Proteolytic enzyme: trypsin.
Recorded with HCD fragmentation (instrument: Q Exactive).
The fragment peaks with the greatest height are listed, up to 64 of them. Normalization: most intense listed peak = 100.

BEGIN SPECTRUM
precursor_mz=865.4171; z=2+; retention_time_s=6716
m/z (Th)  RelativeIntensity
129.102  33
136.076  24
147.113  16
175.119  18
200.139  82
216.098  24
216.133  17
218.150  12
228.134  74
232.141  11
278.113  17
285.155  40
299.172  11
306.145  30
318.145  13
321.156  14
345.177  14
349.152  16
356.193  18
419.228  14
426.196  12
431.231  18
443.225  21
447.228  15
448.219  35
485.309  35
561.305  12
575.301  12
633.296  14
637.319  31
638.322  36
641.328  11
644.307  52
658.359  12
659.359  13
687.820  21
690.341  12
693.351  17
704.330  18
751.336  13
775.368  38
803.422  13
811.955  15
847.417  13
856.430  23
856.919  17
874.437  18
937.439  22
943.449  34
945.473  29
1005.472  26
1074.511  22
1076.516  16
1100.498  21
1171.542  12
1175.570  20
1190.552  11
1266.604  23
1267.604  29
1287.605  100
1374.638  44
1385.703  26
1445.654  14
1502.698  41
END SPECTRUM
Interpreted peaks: 147.11 is y1 +K; 218.15 is y2 +A; 575.30 is y5 +EEV; 1005.47 is y9; 1076.52 is y10 +A; 1190.55 is y11 +N; 1287.61 is y12 +P; 644.31 is y12++; 1374.64 is y13 +S; 687.82 is y13++; 1502.70 is y15 +GA; 228.13 is b2 +NI; 285.16 is b3 +G; 356.19 is b4 +A; 443.23 is b5 +S; 129.10 is y1-H2O; 426.20 is b5-NH3; 200.14 is a2; 216.10 is int(GAS)
Candidate: NIGASPNASDLDEEVAK, 99%
Modified residues: none
Precursor mass error: +1.7 ppm
Neutral mass: 1728.820 Da
Cleavage: one end was not made by the enzyme
Order taken from the database: N1-I2, S9-D12, E13-V15